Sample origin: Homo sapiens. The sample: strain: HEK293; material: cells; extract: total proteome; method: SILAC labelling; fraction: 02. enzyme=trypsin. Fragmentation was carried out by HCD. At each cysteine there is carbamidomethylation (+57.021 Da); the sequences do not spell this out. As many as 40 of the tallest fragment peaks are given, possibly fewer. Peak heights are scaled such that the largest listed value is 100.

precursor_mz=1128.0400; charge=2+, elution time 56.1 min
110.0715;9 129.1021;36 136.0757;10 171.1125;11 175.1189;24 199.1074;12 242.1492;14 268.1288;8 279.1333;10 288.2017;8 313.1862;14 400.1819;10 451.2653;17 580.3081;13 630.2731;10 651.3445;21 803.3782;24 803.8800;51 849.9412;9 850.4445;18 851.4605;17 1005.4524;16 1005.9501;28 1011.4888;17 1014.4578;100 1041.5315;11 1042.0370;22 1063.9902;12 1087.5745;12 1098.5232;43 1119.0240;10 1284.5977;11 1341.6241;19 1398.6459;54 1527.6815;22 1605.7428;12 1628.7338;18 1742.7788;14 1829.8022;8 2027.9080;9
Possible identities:
#1 KVPTSNTEGGWSCSLAEYIR (prob. 99%)
Modified residues: only the fixed ones | Molecular formula: C97H151N27O33S | Protein: E3 ubiquitin-protein ligase UBR4 (UBR4, Q5T4S7) | Location: 5109-5128 | Organism: Homo sapiens | Measured neutral mass: 2254.065 Da | Order taken from the database: P3-T4, S14-L15
Assigned peaks:
110.0715;9(?) 129.1021;36(?) 136.0757;10(immonium Y) 171.1125;11(internal-PT-CO) 175.1189;24(y1) 199.1074;12(internal-PT) 242.1492;14(?) 268.1288;8(?) 279.1333;10(?) 288.2017;8(y2) 313.1862;14(?) 400.1819;10(internal-PTSN) 451.2653;17(y3) 580.3081;13(y4) 630.2731;10(internal-PTSNTE) 651.3445;21(y5) 803.3782;24(?) 803.8800;51(?) 849.9412;9(?) 850.4445;18(?) 851.4605;17(y7) 1005.4524;16(y18-H2O 2+) 1005.9501;28(y18-NH3 2+) 1011.4888;17(y8) 1014.4578;100(y18 2+) 1041.5315;11(?) 1042.0370;22(?) 1063.9902;12(y19 2+) 1087.5745;12(?) 1098.5232;43(y9) 1119.0240;10(precursor-H2O 2+) 1284.5977;11(y10) 1341.6241;19(y11) 1398.6459;54(y12) 1527.6815;22(y13) 1605.7428;12(?) 1628.7338;18(y14) 1742.7788;14(y15) 1829.8022;8(y16) 2027.9080;9(y18)